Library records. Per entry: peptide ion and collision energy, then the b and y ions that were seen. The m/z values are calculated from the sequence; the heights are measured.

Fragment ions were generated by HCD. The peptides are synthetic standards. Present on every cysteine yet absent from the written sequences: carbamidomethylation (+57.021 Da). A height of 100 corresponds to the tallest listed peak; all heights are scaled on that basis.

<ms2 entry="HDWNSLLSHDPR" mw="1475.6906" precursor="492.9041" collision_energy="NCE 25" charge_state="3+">
<mz>175.119 253.093 262.632 272.172 306.148 320.627 362.690 377.169 524.258 545.757 553.215 603.270 611.290 612.810 640.247 670.323 724.374 753.331 866.416 953.448</mz>
<ab>2 9 2 84 3 2 2 1 3 2 2 100 11 2 8 3 6 6 4 4</ab>
<label>"y1" "b2" "y4++" "y2" "y5++" "b5++" "y6++" "b6++" "y4" "b9++" "b4" "b10++" "y5" "y10++" "b5" "y11++" "y6" "b6" "b7" "b8"</label>
</ms2>

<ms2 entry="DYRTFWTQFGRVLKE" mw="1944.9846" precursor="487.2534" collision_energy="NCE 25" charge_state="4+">
<mz>148.060 276.155 279.098 326.191 351.219 359.873 421.900 424.753 435.199 488.782 536.246 539.306 556.639 600.318 610.993 632.346 683.315 701.430 705.880 848.499 869.394</mz>
<ab>7 8 3 3 5 8 8 18 15 32 14 100 20 63 10 53 42 11 4 6 11</ab>
<label>"y1" "y2" "b2" "y8+++" "y6++" "y9+++" "y10+++" "y7++" "b3" "y8++" "b4" "y9++" "y13+++" "b14+++" "y14+++" "y10++" "b5" "y6" "y11++" "y7" "b6"</label>
</ms2>

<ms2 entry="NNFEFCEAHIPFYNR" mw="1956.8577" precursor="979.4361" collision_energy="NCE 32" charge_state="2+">
<mz>175.119 229.093 289.162 376.162 505.204 599.294 696.346 727.338 809.430 865.393 946.489 1017.526 1146.569 1149.442 1262.526 1306.600 1453.668 1582.711</mz>
<ab>3 11 2 10 3 3 100 4 17 3 18 13 4 18 10 9 8 4</ab>
<label>"y1" "b2" "y2" "b3" "b4" "y4" "y5" "y11++" "y6" "y13++" "y7" "y8" "y9" "b9" "b10" "y10" "y11" "y12"</label>
</ms2>

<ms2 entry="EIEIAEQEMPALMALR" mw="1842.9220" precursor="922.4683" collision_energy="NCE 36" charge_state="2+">
<mz>175.119 243.134 372.177 603.365 771.455 902.495 1031.538 1159.596 1288.639 1359.676 1472.760</mz>
<ab>35 51 58 19 98 68 52 57 50 100 19</ab>
<label>"y1" "b2" "b3" "y5" "y7" "y8" "y9" "y10" "y11" "y12" "y13"</label>
</ms2>

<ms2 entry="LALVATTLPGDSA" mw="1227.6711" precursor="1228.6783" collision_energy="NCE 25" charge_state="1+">
<mz>298.213 397.281 446.188 468.318 559.272 569.366 660.320 670.413 761.368 783.497 832.405 880.550 931.473 1044.557 1052.599 1139.631</mz>
<ab>5 8 100 12 34 11 6 46 8 43 6 2 2 1 2 2</ab>
<label>"b3" "b4" "y5" "b5" "y6" "b6" "y7" "b7" "y8" "b8" "y9" "b9" "y10" "y11" "b11" "b12"</label>
</ms2>

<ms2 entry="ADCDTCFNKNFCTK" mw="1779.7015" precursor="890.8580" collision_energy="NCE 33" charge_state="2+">
<mz>147.113 187.071 248.160 347.102 408.191 555.260 563.177 609.773 660.297 669.302 797.397 797.826 911.440 1058.509 1218.539 1319.587 1434.614</mz>
<ab>57 24 56 46 100 52 35 21 50 74 42 68 52 71 60 45 34</ab>
<label>"y1" "b2" "y2" "b3" "y3" "y4" "b5" "y9++" "y10++" "y5" "y6" "y12++" "y7" "y8" "y9" "y10" "y11"</label>
</ms2>